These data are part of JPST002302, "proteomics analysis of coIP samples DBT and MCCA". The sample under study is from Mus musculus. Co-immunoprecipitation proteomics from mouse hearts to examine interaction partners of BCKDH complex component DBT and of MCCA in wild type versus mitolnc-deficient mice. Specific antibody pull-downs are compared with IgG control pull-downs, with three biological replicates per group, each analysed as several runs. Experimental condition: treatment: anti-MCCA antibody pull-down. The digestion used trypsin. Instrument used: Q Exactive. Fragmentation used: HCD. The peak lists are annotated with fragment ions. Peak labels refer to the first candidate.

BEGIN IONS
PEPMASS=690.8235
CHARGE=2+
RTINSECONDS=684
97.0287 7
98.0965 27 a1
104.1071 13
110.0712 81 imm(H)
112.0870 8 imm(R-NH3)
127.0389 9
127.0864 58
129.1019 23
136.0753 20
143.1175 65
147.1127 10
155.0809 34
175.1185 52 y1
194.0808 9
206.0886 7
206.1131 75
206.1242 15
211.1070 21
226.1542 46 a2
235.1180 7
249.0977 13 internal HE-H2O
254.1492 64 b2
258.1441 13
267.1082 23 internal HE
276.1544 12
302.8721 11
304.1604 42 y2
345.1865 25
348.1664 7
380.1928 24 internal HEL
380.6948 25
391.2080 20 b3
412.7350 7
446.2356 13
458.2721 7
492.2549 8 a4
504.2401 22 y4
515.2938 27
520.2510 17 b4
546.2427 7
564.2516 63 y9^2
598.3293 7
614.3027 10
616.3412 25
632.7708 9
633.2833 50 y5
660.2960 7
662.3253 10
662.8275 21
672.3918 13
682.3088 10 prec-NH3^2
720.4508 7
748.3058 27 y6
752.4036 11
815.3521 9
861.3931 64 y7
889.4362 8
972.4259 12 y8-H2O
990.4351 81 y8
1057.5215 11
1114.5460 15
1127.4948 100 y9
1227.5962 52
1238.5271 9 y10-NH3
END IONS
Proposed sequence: [Delta:H(2)C(2)]-VQHELDEAEER, probability 90%
Theoretical neutral mass: 1379.6317 Da
Backbone bonds with an ion: 8 of 10
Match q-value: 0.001
Precursor neutral mass: 1379.632 Da
Order not shown by the fragments: V1-Q2, A8-E9